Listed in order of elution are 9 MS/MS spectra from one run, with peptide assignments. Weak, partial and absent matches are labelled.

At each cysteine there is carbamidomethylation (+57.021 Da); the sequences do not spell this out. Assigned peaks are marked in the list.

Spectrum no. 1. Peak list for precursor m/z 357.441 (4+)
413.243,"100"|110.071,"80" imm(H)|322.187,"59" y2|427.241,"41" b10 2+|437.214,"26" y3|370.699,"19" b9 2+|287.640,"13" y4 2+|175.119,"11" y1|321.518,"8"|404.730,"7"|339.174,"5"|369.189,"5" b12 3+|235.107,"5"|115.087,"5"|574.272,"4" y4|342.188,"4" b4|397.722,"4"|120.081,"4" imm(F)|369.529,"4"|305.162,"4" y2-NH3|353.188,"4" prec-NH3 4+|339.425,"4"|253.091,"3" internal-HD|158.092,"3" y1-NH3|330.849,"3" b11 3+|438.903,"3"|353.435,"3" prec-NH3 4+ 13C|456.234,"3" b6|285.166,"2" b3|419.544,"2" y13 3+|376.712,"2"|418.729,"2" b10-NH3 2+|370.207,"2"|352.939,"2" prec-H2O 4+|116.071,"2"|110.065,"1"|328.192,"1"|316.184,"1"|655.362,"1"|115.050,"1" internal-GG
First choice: R(me)GGGGGR(me)GGLHDFR
Match probability: 85%
Competing matches: none close

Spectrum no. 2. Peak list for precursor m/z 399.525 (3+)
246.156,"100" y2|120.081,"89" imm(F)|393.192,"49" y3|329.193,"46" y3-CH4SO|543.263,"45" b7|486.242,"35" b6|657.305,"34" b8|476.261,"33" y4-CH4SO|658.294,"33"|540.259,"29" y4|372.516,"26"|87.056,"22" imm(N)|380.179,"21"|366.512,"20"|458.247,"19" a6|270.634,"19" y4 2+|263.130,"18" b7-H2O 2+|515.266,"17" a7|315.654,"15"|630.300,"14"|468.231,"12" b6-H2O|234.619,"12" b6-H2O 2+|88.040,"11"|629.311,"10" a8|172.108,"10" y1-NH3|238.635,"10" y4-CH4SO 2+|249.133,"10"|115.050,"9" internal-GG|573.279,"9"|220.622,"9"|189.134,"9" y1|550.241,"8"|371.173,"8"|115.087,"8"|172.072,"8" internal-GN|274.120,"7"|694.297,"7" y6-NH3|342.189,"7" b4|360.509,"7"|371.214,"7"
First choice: GR(me)GGGSGNFM(ox)GR(me)
Match probability: 85%
Competing matches: none close

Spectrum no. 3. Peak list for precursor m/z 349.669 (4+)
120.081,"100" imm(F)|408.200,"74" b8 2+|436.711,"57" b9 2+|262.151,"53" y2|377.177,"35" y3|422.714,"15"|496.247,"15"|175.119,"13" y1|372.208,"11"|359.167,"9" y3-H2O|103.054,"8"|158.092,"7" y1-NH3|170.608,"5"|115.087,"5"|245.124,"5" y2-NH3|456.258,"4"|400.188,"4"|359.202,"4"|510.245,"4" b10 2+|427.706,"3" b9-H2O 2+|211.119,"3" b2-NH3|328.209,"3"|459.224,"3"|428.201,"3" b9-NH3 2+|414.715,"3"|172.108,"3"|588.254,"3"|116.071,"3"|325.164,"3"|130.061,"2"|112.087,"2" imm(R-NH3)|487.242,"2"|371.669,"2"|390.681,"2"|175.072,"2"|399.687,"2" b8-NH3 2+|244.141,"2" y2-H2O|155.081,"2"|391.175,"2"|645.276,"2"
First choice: GR(me)GMGR(me)GDGFDSR
Match probability: 40%
Competing matches: none close

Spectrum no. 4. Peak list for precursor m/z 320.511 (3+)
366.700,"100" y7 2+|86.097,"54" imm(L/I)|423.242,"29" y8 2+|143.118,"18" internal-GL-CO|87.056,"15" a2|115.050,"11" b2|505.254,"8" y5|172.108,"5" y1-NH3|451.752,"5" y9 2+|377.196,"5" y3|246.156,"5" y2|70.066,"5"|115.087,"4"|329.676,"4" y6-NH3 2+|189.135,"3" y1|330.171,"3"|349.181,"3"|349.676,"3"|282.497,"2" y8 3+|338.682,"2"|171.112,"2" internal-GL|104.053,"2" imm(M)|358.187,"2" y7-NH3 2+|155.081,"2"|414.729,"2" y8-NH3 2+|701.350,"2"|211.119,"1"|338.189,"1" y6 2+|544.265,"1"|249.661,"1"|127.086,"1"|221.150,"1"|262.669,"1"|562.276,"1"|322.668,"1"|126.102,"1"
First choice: GGLGR(me)GAMGR(me)
Match probability: 90%
Competing matches: none close

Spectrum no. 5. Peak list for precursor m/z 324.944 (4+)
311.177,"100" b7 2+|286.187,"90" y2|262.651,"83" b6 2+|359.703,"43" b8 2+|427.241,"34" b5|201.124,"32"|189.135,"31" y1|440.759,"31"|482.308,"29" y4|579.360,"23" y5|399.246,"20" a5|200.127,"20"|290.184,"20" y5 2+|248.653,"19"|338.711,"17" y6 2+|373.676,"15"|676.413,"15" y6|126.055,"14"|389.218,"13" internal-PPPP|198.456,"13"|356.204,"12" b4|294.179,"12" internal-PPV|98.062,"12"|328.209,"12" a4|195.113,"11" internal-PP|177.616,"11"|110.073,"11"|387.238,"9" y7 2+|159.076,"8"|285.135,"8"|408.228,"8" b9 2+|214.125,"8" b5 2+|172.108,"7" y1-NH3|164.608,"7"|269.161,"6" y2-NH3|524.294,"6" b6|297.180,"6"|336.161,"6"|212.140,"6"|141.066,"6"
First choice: GR(me)GAAPPPPPVPR(me)
Match probability: 85%
Competing matches: none close

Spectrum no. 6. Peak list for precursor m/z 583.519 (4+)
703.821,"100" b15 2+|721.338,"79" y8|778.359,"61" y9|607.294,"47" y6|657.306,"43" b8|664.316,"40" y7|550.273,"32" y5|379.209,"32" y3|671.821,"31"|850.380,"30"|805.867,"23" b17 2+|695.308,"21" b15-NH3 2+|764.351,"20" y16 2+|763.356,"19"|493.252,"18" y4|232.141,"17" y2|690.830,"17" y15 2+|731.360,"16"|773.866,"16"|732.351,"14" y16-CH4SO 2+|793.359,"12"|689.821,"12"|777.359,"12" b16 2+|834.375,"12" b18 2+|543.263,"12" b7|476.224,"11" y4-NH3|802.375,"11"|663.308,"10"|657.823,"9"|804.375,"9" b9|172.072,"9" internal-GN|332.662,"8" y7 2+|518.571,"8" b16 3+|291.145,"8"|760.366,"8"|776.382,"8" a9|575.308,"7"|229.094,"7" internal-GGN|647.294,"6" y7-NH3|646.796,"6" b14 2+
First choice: GR(me)GGGSGNFM(ox)GR(me)GGNFGGGGGNFGR
Match probability: 80%
Competing matches: none close

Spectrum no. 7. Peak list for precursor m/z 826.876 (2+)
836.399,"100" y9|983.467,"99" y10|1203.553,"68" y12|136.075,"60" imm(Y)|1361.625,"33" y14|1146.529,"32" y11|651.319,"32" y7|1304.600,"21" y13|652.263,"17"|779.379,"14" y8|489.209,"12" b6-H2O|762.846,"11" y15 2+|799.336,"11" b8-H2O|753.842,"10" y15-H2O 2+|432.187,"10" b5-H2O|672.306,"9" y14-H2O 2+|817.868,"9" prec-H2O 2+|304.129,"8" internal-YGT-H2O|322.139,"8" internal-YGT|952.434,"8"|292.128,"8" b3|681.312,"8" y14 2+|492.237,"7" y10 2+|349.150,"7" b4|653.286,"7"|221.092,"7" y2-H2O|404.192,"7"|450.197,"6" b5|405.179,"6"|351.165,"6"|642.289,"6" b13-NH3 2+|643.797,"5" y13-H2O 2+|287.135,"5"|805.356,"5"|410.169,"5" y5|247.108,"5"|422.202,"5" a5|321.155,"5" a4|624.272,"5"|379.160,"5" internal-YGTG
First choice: GAYGTGYFGQGR(me2)GGGGY
Match probability: 85%
Competing matches: none close

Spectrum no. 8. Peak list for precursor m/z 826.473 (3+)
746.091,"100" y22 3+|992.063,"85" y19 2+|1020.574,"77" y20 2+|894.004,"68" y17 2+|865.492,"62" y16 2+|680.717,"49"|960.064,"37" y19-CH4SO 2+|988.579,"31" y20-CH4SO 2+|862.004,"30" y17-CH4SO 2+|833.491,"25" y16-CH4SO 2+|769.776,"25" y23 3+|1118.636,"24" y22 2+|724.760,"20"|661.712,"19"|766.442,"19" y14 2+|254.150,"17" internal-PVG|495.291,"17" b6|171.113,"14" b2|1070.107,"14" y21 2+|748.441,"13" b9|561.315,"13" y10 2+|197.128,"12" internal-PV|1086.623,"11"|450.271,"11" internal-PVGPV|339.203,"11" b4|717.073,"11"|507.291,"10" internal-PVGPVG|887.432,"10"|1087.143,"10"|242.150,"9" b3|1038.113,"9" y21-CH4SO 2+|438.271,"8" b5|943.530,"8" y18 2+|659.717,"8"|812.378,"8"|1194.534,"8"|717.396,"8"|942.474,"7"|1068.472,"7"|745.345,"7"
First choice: VAAPVGPVGPTPTVLPM(ox)GAPVPR(me2)PR
Match probability: 30%
Competing matches: none close

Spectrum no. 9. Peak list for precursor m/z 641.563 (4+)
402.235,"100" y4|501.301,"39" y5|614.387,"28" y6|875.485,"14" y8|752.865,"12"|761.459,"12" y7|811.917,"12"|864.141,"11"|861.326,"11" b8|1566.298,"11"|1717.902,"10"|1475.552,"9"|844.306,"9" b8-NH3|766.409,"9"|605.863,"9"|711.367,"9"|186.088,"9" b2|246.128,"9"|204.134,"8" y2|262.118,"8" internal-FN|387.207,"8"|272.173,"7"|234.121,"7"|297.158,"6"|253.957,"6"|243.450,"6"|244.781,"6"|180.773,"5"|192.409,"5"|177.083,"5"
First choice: GQGNWNM(ox)GPPGGLQEFNFIVPTGK at M+2
Match probability: 70%
Competing matches: GQGNW(ox)NMGPPGGLQEFNFIVPTGK at M+2 15%

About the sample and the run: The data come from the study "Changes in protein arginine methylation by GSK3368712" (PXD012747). The origin of the sample is Homo sapiens. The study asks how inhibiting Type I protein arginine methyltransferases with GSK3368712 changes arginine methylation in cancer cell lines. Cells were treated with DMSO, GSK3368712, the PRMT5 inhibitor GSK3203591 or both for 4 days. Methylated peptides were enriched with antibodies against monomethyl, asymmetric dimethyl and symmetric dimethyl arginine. Protease used: trypsin. The method of fragmentation was HCD.